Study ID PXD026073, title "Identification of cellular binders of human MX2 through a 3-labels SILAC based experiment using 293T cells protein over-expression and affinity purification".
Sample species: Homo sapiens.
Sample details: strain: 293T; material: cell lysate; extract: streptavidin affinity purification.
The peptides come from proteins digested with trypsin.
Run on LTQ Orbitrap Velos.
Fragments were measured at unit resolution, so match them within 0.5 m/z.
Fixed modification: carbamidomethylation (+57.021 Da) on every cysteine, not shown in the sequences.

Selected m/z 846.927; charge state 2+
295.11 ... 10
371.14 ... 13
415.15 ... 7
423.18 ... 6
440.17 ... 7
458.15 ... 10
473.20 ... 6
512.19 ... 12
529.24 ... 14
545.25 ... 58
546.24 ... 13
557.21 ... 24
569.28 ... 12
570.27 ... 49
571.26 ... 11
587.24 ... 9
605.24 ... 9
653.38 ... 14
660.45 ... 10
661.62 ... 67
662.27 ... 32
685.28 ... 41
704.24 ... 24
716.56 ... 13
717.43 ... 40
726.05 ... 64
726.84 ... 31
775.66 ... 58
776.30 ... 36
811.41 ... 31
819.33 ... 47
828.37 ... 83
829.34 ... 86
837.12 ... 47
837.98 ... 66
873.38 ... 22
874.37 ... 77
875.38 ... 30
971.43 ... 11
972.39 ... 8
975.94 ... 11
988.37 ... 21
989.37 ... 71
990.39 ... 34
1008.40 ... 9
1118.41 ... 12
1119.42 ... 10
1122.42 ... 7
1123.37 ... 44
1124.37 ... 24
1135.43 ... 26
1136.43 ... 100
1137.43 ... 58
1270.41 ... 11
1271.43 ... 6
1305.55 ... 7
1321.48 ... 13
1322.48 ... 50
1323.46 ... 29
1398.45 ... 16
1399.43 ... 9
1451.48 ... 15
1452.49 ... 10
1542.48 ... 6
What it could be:
* AAVEWFDGK[Label:2H(4)]DFQGSK[Label:2H(4)] (prob. 99%)
Modified residues: a SILAC label on K9 and a SILAC label on K15
Elemental formula: C77H101[2H]8N19O24
Theoretical neutral mass: 1691.8395 Da
Cleavages seen: 12 of 14
Protein match: RNA-binding protein EWS (EWSR1, Q01844)
Location: 425-439
Protein's organism: Homo sapiens
Explained peaks: {"295.11": "y(3)", "371.14": "b(4)", "423.18": "y(4)", "529.24": "a(5)", "557.21": "b(5)", "570.27": "y(5)", "571.26": "y(5) iso1", "661.62": "y(11)^2", "685.28": "y(6)", "704.24": "b(6)", "775.66": "y(13)^2", "811.41": "y(14)^2", "819.33": "b(7)", "837.98": "precursor-H2O^2", "874.37": "y(8)", "875.38": "y(8) iso1", "971.43": "y(9)-H2O", "989.37": "y(9)", "990.39": "y(9) iso1", "1008.40": "b(9)", "1118.41": "y(10)-H2O", "1123.37": "b(10)", "1124.37": "b(10) iso1", "1136.43": "y(10)", "1137.43": "y(10) iso1", "1270.41": "b(11)", "1271.43": "b(11) iso1", "1305.55": "y(11)-NH3", "1322.48": "y(11)", "1323.46": "y(11) iso1", "1398.45": "b(12)", "1399.43": "b(12) iso1", "1451.48": "y(12)", "1452.49": "y(12) iso1", "1542.48": "b(14)"}